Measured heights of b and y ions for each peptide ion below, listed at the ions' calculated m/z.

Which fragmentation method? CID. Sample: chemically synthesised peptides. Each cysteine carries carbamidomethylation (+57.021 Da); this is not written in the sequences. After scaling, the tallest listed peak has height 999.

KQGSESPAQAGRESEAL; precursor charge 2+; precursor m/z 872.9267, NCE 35
257.161	15	b(2)
314.182	17	b(3)
332.182	3	y(3)
393.193	1	b(8)++
401.214	22	b(4)
419.214	23	y(4)
480.741	7	y(9)++
521.252	1	b(11)++
530.257	125	b(5)
548.256	18	y(5)
599.302	108	b(12)++
608.302	42	y(12)++
617.289	161	b(6)
663.823	156	b(13)++
672.823	21	y(13)++
704.357	60	y(6)
707.339	119	b(14)++
714.342	23	b(7)
716.339	17	y(14)++
761.379	371	y(7)
771.861	549	b(15)++
785.379	104	b(8)
807.379	655	b(16)++
808.879	310	y(16)++
832.416	395	y(8)
913.437	100	b(9)
960.474	184	y(9)
984.474	137	b(10)
1031.512	97	y(10)
1041.496	25	b(11)
1128.564	999	y(11)
1197.597	86	b(12)
1215.596	619	y(12)
1326.640	31	b(13)
1344.639	97	y(13)
1413.672	13	b(14)
1431.671	73	y(14)
1488.693	529	y(15)
1542.714	2	b(15)
1616.751	82	y(16)

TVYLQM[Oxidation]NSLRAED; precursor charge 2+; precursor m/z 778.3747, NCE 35
263.087	13	y(2)
334.124	42	y(3)
364.187	49	b(3)
476.214	4	y(8)++
477.271	30	b(4)
490.226	201	y(4)
540.243	534	y(9)++
596.785	39	y(10)++
603.310	125	y(5)
605.329	25	b(5)
611.816	495	b(10)++
647.335	359	b(11)++
678.317	476	y(11)++
690.342	90	y(6)
711.856	999	b(12)++
752.365	53	b(6)
804.385	63	y(7)
866.408	28	b(7)
951.420	89	y(8)
953.440	41	b(8)
1066.524	79	b(9)
1079.479	78	y(9)
1192.563	59	y(10)
1222.625	176	b(10)
1293.662	88	b(11)
1355.626	47	y(11)
1422.705	1	b(12)

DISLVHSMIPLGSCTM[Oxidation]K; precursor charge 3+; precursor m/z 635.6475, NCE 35
198.102	1	y(3)++
229.118	16	b(2)
278.117	1	y(4)++
294.148	5	y(2)
316.150	5	b(3)
321.633	4	y(5)++
333.184	1	b(6)++
350.144	12	y(6)++
376.701	2	b(7)++
395.196	15	y(3)
406.686	2	y(7)++
429.234	6	b(4)
442.221	37	b(8)++
455.212	999	y(8)++
498.763	235	b(9)++
511.754	60	y(9)++
528.303	8	b(5)
547.289	170	b(10)++
555.227	25	y(4)
603.831	174	b(11)++
620.790	14	y(11)++
642.259	22	y(5)
665.362	4	b(6)
675.858	27	b(13)++
689.320	6	y(12)++
699.280	251	y(6)
738.854	9	y(13)++
752.394	6	b(7)
755.873	5	b(14)++
795.396	19	y(14)++
806.397	7	b(15)++
812.364	52	y(7)
838.912	226	y(15)++
879.915	28	b(16)++
883.434	159	b(8)
895.454	2	y(16)++
909.417	318	y(8)
996.518	561	b(9)
1022.501	6	y(9)
1093.571	4	b(10)
1153.541	1	y(10)
1206.655	4	b(11)
1263.677	1	b(12)
1350.709	1	b(13)

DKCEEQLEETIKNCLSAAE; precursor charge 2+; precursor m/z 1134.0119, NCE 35
377.167	17	y(4)
404.160	35	b(3)
490.251	24	y(5)
503.255	28	y(9)++
533.202	61	b(4)
581.240	8	b(9)++
618.300	20	y(11)++
650.281	64	y(6)
662.245	116	b(5)
688.306	13	b(11)++
739.364	19	y(13)++
752.353	30	b(12)++
764.324	89	y(7)
790.304	143	b(6)
803.393	21	y(14)++
809.375	24	b(13)++
889.390	111	b(14)++
892.419	786	y(8)
903.388	329	b(7)
932.436	162	y(16)++
945.932	211	b(15)++
989.448	273	b(16)++
1005.503	297	y(9)
1012.451	241	y(17)++
1024.967	542	b(17)++
1032.430	405	b(8)
1060.485	854	b(18)++
1076.498	999	y(18)++
1106.551	536	y(10)
1161.473	340	b(9)
1235.594	367	y(11)
1262.521	234	b(10)
1364.636	334	y(12)
1375.605	621	b(11)
1477.720	215	y(13)
1503.700	190	b(12)
1605.779	98	y(14)
1617.742	75	b(13)
1734.821	85	y(15)
1777.773	60	b(14)
1863.864	34	y(16)
1890.857	46	b(15)
1977.889	2	b(16)

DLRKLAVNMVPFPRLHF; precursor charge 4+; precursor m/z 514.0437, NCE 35
166.086	185	y(1)
191.448	9	y(4)+++
193.113	3	b(3)++
229.118	49	b(2)
233.150	12	b(6)+++
257.161	6	b(4)++
266.173	4	b(7)+++
303.145	37	y(2)
304.187	11	b(8)+++
305.173	91	y(7)+++
313.703	36	b(5)++
335.195	207	y(5)++
338.196	12	y(8)+++
347.867	12	b(9)+++
349.221	84	b(6)++
380.890	53	b(10)+++
381.876	26	y(9)+++
385.219	242	b(3)
398.756	283	b(7)++
408.729	54	y(6)++
413.241	44	b(11)+++
416.229	61	y(3)
452.913	51	y(11)+++
455.777	220	b(8)++
457.256	999	y(7)++
462.264	71	b(12)+++
476.592	137	y(12)+++
494.615	180	b(13)+++
506.790	117	y(8)++
514.287	2	y(13)+++
521.297	289	b(9)++
546.648	171	b(14)+++
556.985	228	y(14)+++
570.832	799	b(10)++
572.310	263	y(9)++
572.330	263	y(4)
584.343	276	b(15)+++
609.019	34	y(15)+++
619.358	87	b(11)++
626.398	68	b(5)
629.332	220	y(10)++
646.713	21	y(16)+++
669.383	687	y(5)
678.866	87	y(11)++
692.892	77	b(12)++
697.436	127	b(6)
714.384	92	y(12)++
741.419	11	b(13)++
796.504	124	b(7)
816.452	71	y(6)
819.469	16	b(14)++
834.974	2	y(14)++
876.011	98	b(15)++
910.547	14	b(8)
913.504	633	y(7)
944.541	3	b(16)++
969.567	2	y(16)++
1012.573	21	y(8)
1041.587	26	b(9)
1140.656	41	b(10)
1143.613	7	y(9)

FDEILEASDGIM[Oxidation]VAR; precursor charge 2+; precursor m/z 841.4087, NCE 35
246.156	58	y(2)
263.103	45	b(2)
345.224	136	y(3)
389.200	11	y(7)++
392.145	150	b(3)
468.234	8	y(9)++
492.260	536	y(4)
505.229	265	b(4)
589.298	13	y(11)++
605.344	97	y(5)
618.313	245	b(5)
645.840	42	y(12)++
662.365	576	y(6)
710.361	72	y(13)++
747.356	402	b(6)
767.875	12	y(14)++
777.392	584	y(7)
818.393	650	b(7)
864.424	999	y(8)
905.425	218	b(8)
935.461	951	y(9)
1020.452	268	b(9)
1064.504	872	y(10)
1077.474	90	b(10)
1177.588	592	y(11)
1190.558	464	b(11)
1290.672	60	y(12)
1337.593	140	b(12)
1419.715	18	y(13)
1436.661	214	b(13)
1507.698	292	b(14)
1534.742	14	y(14)

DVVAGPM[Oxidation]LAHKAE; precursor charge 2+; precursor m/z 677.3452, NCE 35
215.103	213	b(2)
219.098	23	y(2)
314.171	355	b(3)
347.193	295	y(3)
385.208	165	b(4)
408.208	28	y(7)++
442.230	110	b(5)
456.734	133	y(8)++
484.251	250	y(4)
485.245	435	y(9)++
504.253	7	b(10)++
555.289	162	y(5)
568.300	55	b(11)++
570.298	999	y(11)++
603.819	816	b(12)++
619.832	263	y(12)++
668.373	59	y(6)
686.318	24	b(7)
799.402	85	b(8)
815.408	23	y(7)
870.439	145	b(9)
912.461	494	y(8)
969.482	965	y(9)
1007.498	334	b(10)
1040.519	645	y(10)
1135.593	51	b(11)
1139.588	103	y(11)
1206.630	7	b(12)
1238.656	1	y(12)

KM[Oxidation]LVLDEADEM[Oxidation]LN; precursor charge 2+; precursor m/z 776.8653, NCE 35
246.145	49	y(2)
276.138	21	b(2)
389.222	53	b(3)
393.180	100	y(3)
423.225	10	b(7)++
488.290	345	b(4)
516.258	19	b(9)++
522.223	59	y(4)
580.779	89	b(10)++
601.374	410	b(5)
637.250	139	y(5)
654.297	844	b(11)++
708.287	215	y(6)
710.839	999	b(12)++
716.401	277	b(6)
837.329	146	y(7)
845.444	297	b(7)
916.481	354	b(8)
952.356	283	y(8)
1031.508	238	b(9)
1065.440	315	y(9)
1160.550	215	b(10)
1164.509	69	y(10)
1277.593	43	y(11)
1307.586	297	b(11)
1420.670	37	b(12)
1424.628	5	y(12)

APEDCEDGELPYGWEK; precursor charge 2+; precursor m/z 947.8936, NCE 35
276.155	9	y(2)
298.140	11	b(3)
413.167	42	b(4)
462.235	35	y(3)
511.253	2	y(8)++
519.256	89	y(4)
539.764	1	y(9)++
573.197	20	b(5)
597.277	3	y(10)++
682.320	33	y(5)
702.240	52	b(6)
741.814	7	y(12)++
779.372	999	y(6)
799.327	27	y(13)++
817.267	228	b(7)
863.849	8	y(14)++
874.288	40	b(8)
892.456	329	y(7)
912.375	187	y(15)++
1003.331	156	b(9)
1021.499	41	y(8)
1078.520	331	y(9)
1116.415	316	b(10)
1193.547	182	y(10)
1213.468	8	b(11)
1322.590	112	y(11)
1376.531	64	b(12)
1433.553	31	b(13)
1482.621	112	y(12)
1597.647	100	y(13)
1619.632	61	b(14)
1726.690	47	y(14)
1748.674	58	b(15)